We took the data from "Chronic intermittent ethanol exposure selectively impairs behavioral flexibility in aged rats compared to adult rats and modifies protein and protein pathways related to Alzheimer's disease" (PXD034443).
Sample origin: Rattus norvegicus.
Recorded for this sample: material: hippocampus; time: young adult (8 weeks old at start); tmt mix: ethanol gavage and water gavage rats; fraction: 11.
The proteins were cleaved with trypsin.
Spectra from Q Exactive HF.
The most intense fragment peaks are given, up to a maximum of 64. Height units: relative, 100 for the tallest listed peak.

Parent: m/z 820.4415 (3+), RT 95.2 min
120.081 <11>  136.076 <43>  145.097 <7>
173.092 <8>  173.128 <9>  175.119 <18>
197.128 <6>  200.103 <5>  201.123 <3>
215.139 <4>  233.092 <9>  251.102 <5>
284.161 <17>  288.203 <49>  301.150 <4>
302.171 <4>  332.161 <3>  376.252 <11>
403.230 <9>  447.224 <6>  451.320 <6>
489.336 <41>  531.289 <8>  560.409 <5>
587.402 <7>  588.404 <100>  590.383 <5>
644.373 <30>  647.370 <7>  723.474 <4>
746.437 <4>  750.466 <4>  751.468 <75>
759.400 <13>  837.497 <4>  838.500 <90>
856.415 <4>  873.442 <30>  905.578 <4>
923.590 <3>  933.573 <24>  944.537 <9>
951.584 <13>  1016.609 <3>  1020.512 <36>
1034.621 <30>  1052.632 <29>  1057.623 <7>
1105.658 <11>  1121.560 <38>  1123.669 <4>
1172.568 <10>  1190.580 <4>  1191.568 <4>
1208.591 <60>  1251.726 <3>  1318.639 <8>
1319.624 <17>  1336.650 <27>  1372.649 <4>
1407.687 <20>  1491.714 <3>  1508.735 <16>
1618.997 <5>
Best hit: (tmtpro)-ALVYSITAQSTFNDLQDLR
Confidence: almost certain, 99%
Molecular formula: C103[13C]7H176N26[15N]2O35; Theoretical neutral mass: 2458.3028 Da; Precursor error: -0.1 ppm; Explained intensity: 92%
Annotation: y1 175.119, y2 288.203, y3 403.230, y4 531.289, y5 644.373, y6 759.400, y7 873.442, y8 1020.512, y9 1121.560, y10 1208.591, y11 1336.650, y12 1407.687, y13 1508.735, b1 376.252, b2 489.336, b3 588.404, b4 751.468, b5 838.500, b6 951.584, b7 1052.632, b8 1123.669, b9 1251.726, y7-NH3 856.415, y10-H2O 1190.580, y10-NH3 1191.568, y11-H2O 1318.639, y11-NH3 1319.624, y13-NH3 1491.714, b6-H2O 933.573, b7-H2O 1034.621, b8-H2O 1105.658, a3 560.409, a4 723.474, a6 923.590, internal-TA-CO 145.097, internal-TA 173.092, internal-SI-CO 173.128, internal-IT-H2O 197.128, internal-AQ 200.103, internal-SI 201.123, internal-IT 215.139, internal-YS-H2O 233.092, internal-YS 251.102, internal-SIT-H2O 284.161, internal-TAQ 301.150, internal-SIT 302.171, immonium F 120.081, immonium Y 136.076